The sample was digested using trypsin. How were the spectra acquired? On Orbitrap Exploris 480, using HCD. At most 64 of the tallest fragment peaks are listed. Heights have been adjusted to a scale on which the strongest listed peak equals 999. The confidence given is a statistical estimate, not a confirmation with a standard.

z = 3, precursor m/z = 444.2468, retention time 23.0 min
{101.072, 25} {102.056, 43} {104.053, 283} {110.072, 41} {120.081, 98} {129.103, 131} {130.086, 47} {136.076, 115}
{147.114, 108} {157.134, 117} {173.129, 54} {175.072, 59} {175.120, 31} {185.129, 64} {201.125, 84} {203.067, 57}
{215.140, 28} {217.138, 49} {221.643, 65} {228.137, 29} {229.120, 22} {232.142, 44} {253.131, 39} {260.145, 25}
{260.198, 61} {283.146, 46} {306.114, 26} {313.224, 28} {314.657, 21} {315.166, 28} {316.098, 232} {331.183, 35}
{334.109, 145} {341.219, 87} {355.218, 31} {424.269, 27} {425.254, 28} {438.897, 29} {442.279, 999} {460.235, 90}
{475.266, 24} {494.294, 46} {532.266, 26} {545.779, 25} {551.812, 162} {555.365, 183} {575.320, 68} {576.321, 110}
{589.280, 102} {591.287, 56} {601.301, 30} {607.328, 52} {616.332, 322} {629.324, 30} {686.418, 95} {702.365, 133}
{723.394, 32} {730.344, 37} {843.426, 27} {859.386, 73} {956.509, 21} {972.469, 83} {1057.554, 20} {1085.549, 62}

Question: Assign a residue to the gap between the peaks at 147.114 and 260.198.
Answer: The residue matching the gap of 113.084 is leucine or isoleucine (L/I), residue mass 113.084.

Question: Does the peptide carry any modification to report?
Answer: No reportable modification.

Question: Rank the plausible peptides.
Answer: VEDRLSEELLK
Estimated probability: 99%

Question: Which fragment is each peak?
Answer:
- 147.114: y1
- 260.198: y2
- 494.294: y8^2+
- 551.812: y9^2+
- 616.332: y10^2+
- 229.120: b2
- 129.103: y1-H2O
- 130.086: y1-NH3
- 607.328: y10-H2O^2+
- 201.125: a2
- 102.056: immonium E